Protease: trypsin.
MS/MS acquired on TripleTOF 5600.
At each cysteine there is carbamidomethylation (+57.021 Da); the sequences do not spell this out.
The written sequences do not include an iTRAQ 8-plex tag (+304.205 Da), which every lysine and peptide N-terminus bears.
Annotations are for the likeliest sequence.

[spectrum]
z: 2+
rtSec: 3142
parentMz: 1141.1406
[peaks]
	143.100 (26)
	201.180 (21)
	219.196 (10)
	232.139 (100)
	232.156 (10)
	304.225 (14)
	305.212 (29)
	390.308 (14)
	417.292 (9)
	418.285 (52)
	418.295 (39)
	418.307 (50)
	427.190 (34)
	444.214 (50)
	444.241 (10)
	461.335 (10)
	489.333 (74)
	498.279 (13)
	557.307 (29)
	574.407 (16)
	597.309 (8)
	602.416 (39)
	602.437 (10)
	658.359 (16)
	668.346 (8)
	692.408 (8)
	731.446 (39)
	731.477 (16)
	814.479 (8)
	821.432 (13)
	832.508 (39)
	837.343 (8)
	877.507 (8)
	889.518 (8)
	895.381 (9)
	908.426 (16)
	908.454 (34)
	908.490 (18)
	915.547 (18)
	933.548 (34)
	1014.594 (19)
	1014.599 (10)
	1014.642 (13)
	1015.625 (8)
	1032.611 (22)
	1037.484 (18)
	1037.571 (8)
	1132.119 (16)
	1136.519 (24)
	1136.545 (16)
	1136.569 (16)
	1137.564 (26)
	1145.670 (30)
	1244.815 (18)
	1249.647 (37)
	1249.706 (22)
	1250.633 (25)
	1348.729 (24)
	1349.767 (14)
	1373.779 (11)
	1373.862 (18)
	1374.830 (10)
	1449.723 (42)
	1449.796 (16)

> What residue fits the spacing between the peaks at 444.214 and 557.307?
Here the gap is 113.093, a match for leucine or isoleucine (L/I) with its residue mass of 113.084.

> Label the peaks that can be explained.
232.139 = y2+; 444.214 = y4+; 557.307 = y5+; 658.359 = y6+; 908.454 = y8+; 1037.484 = y9+; 1136.569 = y10+; 1249.647 = y11+; 1348.729 = y12+; 418.295 = b1+; 489.333 = b2+; 602.416 = b3+; 731.446 = b4+; 832.508 = b5+; 933.548 = b6+; 1032.611 = b7+; 427.190 = y4-NH3+; 915.547 = b6-H2O+; 1014.599 = b7-H2O+; 390.308 = a1+; 461.335 = a2+; 1132.119 = parent-H2O++; 305.212 = cleaved tag

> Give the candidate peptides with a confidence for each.
1. LALETTVLVESYTLPDGR, 99%